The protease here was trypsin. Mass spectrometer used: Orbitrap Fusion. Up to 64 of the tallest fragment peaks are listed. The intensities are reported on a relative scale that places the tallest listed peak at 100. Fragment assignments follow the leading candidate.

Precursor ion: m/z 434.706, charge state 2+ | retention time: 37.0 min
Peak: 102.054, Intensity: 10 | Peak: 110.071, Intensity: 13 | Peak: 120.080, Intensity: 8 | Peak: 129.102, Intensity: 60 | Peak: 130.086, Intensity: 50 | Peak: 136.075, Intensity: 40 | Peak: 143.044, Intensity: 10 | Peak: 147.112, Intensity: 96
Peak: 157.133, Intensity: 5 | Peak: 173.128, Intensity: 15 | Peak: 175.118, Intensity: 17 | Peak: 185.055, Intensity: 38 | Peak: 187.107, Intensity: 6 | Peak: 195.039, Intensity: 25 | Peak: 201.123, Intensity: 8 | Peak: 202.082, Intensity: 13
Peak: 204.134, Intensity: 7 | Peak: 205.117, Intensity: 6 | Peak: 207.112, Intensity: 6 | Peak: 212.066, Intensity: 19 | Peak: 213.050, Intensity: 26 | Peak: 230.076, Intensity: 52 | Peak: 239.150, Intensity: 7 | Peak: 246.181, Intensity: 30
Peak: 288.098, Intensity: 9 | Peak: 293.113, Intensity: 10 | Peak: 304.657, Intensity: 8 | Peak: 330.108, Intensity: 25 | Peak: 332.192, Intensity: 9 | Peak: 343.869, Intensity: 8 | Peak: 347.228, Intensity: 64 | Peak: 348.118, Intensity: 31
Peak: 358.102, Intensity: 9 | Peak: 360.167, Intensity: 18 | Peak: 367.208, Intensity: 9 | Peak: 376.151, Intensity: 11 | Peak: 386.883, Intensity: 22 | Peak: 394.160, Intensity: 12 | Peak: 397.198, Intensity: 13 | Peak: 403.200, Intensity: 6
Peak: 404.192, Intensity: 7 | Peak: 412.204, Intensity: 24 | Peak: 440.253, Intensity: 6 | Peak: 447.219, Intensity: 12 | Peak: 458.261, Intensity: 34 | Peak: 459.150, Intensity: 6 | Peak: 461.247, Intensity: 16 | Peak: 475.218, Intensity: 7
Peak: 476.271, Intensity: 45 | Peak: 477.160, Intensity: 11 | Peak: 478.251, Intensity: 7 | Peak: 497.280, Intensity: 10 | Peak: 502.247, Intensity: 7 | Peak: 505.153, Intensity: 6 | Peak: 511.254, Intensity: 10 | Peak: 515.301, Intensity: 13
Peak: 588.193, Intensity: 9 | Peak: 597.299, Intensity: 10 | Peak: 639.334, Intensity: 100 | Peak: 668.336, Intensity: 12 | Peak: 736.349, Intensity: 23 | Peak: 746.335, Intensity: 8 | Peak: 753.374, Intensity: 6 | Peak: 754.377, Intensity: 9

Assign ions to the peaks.
immonium E (102.054); y1-H2O+ (129.102); y1-NH3+ (130.086); immonium Y (136.075); y1+ (147.112); internal TV-CO (173.128); internal TV (201.123); a2+ (202.082); b2-H2O+ (212.066); b2-NH3+ (213.050); b2+ (230.076); y2+ (246.181); internal YE (293.113); y3+ (347.228); internal YET-H2O (376.151); internal YET (394.160); y4-H2O+ (458.261); y4+ (476.271); b4-NH3+ (505.153); y5+ (639.334); y6-NH3+ (736.349); y6+ (753.374)

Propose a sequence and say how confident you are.
DNYETVK, probability 99%

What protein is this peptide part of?
Large ribosomal subunit protein bL17 (rplQ, A0A3E2V8I2, Enterocloster citroniae), residues 57 to 63 (not unique: other genes encoding it, 1).

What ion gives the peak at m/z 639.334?
Ion: y5+. m/z: 639.334. Corresponds to the last 5 residues (YETVK), charge 1+.